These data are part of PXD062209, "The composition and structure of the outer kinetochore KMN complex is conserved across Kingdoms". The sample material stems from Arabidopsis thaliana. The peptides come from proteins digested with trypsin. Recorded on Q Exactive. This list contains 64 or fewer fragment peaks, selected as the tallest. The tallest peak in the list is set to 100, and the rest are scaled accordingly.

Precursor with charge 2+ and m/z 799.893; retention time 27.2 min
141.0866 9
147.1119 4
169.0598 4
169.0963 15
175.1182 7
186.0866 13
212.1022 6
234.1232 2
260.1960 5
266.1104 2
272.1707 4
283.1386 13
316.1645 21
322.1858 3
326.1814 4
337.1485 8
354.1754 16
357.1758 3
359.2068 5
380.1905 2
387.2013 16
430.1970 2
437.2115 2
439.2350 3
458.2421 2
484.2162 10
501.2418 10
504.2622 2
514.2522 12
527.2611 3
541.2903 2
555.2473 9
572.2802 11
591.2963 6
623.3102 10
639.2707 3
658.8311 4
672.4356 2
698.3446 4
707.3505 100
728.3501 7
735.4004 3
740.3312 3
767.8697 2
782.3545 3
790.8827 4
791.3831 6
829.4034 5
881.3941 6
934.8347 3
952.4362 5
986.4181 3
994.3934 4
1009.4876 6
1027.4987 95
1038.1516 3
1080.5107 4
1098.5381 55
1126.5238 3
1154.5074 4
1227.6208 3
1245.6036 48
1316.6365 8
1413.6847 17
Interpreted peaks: 147.1119 y1; 260.1960 y2; 504.2622 y4; 591.2963 y5; 728.3501 y6; 829.4034 y7; 1027.4987 y9; 514.2522 y9^2; 1098.5381 y10; 1245.6036 y11; 623.3102 y11^2; 1316.6365 y12; 658.8311 y12^2; 1413.6847 y13; 707.3505 y13^2; 186.0866 b2; 283.1386 b3; 354.1754 b4; 501.2418 b5; 572.2802 b6; 1009.4876 y9-18; 698.3446 y13-18^2; 169.0598 b2-17; 266.1104 b3-17; 337.1485 b4-17; 484.2162 b5-17; 555.2473 b6-17; 326.1814 a4; 790.8827 parent-18^2; 791.3831 parent-17^2; 169.0963 internal-PA; 212.1022 internal-NP; 316.1645 internal-PAF; 387.2013 internal-PAFA; 437.2115 internal-PTTH; 639.2707 internal-PTTHSD
Peptide matches:
1) ANPAFAPTTHSDELK | 99%
PTMs: none
Formula: C70H107N19O24
Explained intensity: 85%
Order not fixed by the main ion series: A1-N2, P7-T8, D12-E13